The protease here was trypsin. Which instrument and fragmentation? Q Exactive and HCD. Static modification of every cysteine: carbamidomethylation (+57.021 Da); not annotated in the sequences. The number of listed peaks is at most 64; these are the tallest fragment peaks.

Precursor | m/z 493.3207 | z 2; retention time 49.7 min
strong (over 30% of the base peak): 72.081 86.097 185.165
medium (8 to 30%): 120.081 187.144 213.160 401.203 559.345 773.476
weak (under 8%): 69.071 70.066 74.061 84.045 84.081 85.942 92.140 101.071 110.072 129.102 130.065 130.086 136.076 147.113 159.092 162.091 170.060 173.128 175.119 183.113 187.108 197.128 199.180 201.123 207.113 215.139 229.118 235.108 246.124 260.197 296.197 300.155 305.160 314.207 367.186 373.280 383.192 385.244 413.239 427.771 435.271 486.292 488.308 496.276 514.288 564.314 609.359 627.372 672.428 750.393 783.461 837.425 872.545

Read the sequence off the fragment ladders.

The neutral mass is 984.627 Da for the 2+ precursor at m/z 493.3207.

y ions, from the C-terminus, starting at water plus a proton (19.018):
y1 147.113: +128.095 = K
y2 260.197: +113.084 = L/I
y3 373.280: +113.083 = L/I
y4 488.308: +115.028 = D
y5 559.345: +71.037 = A
y6 672.428: +113.083 = L/I
y7 773.476: +101.048 = T
y8 872.545: +99.069 = V
What is left from the last y ion to MH+: 113.09 = L/I

The b ladder begins at 1.007 (a proton) and is read from the N-terminus:
b2 213.160: +212.153 = possibly L/I + V (order not shown)
b3 314.207: +101.047 = T

Matched to LVTIADLIK, 984.622 Da calc. The steps do not tell L from I, so the letters chosen there are not shown by the ladders.

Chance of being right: 0.99
Fragment annotation:
  72.081 imm. V
  74.061 imm. T
  84.081 imm. K-NH3
  86.097 imm. L/I
  129.102 y1-H2O
  130.086 y1-NH3
  147.113 y1
  173.128 int. VT-CO
  183.113 int. VT-H2O
  185.165 a2
  187.144 int. TI-CO
  197.128 int. TI-H2O
  201.123 int. VT
  213.160 b2
  215.139 int. TI
  229.118 int. DL
  260.197 y2
  296.197 b3-H2O
  300.155 int. IAD
  314.207 b3
  373.280 y3
  385.244 int. VTIA
  401.203 int. TIAD
  413.239 int. IADL
  427.771 y8-H2O++
  488.308 y4
  559.345 y5
  672.428 y6
  773.476 y7
  872.545 y8